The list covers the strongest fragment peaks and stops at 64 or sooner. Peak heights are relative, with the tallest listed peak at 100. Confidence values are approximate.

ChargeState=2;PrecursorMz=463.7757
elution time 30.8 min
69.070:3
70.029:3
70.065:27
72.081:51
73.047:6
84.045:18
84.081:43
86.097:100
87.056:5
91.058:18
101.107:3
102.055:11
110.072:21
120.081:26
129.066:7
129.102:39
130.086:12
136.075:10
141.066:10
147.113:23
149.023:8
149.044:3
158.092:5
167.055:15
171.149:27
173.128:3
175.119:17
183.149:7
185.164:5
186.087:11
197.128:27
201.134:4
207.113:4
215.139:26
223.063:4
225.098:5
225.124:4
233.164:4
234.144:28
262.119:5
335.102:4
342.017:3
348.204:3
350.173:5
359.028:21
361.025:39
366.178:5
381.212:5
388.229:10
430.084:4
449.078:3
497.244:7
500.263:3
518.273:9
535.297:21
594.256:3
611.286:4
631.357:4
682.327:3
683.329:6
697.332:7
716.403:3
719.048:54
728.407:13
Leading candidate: VVPLHSFK - 0.99
Mods: none; Theoretical neutral mass: 925.5385 Da; Intensity explained: 46%; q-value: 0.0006; From protein: Prolyl endopeptidase (W8GKU3); Residues: 646-653; Taxon: Schistosoma mansoni
Interpreted peaks: immonium P = 70.065, immonium V = 72.081, immonium K-NH3 = 84.081, immonium L/I = 86.097, immonium K = 101.107, immonium H = 110.072, immonium F = 120.081, y1-H2O = 129.102, y1-NH3 = 130.086, y1 = 147.113, a2 = 171.149, internal-PLH = 348.204, y3 = 381.212, y4-H2O = 500.263, y4 = 518.273, y5 = 631.357, y6 = 728.407

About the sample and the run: Taxon: Schistosoma mansoni. Recorded for this sample: material: male posterior third (back end); time: adult, 45 days after mouse infection; sex: male. The proteins were cleaved with trypsin.